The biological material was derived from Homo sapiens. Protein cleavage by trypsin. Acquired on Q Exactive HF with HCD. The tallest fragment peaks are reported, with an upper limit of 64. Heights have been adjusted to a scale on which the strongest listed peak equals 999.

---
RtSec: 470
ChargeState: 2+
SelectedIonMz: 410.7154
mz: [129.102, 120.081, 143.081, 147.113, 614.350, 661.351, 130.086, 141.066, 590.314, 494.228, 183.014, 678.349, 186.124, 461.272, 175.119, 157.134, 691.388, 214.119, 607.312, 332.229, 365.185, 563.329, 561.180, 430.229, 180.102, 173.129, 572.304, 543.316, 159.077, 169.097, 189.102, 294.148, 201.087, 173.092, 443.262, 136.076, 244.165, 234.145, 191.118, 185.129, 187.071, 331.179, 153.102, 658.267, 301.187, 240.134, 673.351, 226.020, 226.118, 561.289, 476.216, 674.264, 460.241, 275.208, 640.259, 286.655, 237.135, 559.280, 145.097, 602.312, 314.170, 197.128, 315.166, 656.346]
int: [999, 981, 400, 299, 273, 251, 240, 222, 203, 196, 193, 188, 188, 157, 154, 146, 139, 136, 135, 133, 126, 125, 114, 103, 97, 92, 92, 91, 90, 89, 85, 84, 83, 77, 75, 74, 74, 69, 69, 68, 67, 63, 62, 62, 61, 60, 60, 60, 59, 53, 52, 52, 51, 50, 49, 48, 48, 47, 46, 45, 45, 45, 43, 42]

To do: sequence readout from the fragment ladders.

Since the precursor at m/z 410.7154 has charge 2+, its neutral mass is 819.416 Da.

y series, reading in from the C-terminus, initial value water plus a proton (19.018):
y1 147.113: +128.095 = K
y2 294.148: +147.035 = M(+15.99)
y3 365.185: +71.037 = A
y4 494.228: +129.043 = E
y5 607.312: +113.084 = L/I
y6 678.349: +71.037 = A
Step from the final y ion to the whole peptide (MH+): 142.07 = a mass that would fit A + A

b series from the N-terminal end, starting value H+ (1.007):
b2 143.081: +142.074 = a mass that would fit A + A
b3 214.119: +71.038 = A

The steps fix <gap 142.074>ALEAM[Oxidation]K, where a mass stands for residues that they leave open. I and L are not distinguished.

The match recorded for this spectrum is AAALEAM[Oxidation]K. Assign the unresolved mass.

- AA: calculated 142.074, observed 142.074
Peptide mass: 819.416 Da (calculated).

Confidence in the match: almost certain
Fragment annotation: y1-H2O 129.102; y1-NH3 130.086; b2 143.081; y1 147.113; a3 186.124; b3 214.119; y2 294.148; y3-CH4SO 301.187; int(ALE) 314.170; y3 365.185; y4-CH4SO 430.229; y4-H2O 476.216; y4 494.228; y5-CH4SO 543.316; y5 607.312; y6-CH4SO 614.350; y6 678.349